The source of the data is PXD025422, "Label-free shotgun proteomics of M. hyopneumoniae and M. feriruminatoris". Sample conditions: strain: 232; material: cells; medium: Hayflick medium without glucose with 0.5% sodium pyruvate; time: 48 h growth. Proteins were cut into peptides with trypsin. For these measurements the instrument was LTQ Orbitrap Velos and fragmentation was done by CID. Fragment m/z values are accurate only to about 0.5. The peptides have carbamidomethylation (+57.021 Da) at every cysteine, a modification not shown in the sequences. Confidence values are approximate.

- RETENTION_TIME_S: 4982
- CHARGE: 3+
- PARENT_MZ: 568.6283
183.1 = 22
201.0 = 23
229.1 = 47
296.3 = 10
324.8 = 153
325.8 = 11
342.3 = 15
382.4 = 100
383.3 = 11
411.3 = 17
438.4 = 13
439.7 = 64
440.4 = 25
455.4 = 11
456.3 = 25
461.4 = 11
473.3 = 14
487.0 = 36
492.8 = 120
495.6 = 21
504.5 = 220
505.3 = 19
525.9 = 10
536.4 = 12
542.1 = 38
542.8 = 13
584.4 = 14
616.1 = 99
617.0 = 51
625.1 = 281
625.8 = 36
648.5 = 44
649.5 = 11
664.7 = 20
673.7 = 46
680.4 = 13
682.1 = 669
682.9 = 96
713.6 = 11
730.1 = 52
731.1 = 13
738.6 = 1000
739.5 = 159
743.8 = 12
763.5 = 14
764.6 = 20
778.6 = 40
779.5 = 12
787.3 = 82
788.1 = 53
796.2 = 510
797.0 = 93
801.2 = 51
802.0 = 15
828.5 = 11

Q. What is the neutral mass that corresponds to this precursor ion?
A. Mass (neutral) 1702.863 Da, computed as (m/z − 1.00728) × 3.

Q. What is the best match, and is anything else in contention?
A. LDLNQIEDDGIFRR - 99%

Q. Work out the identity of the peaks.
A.
a2: 201.0
b2: 229.1
y5²⁺: 324.8
y6²⁺: 382.4
y7²⁺: 439.7
b4: 456.3
y12³⁺: 492.8
y8²⁺: 504.5
y10-H2O²⁺ or y10-NH3²⁺: 616.1
y10²⁺: 625.1
y5: 648.5
y5 iso1: 649.5
y11²⁺: 682.1
y12²⁺: 738.6
y13-H2O²⁺ or y13-NH3²⁺: 787.3
y13²⁺: 796.2

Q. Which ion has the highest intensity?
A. m/z 738.6: y12²⁺, the last 12 residues (LNQIEDDGIFRR), charge 2+.

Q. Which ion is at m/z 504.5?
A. m/z 504.5 represents y8²⁺, namely the last 8 residues (EDDGIFRR), charge 2+.

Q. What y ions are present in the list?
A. y5, y6, y7, y8, y10, y11, y12 and y13.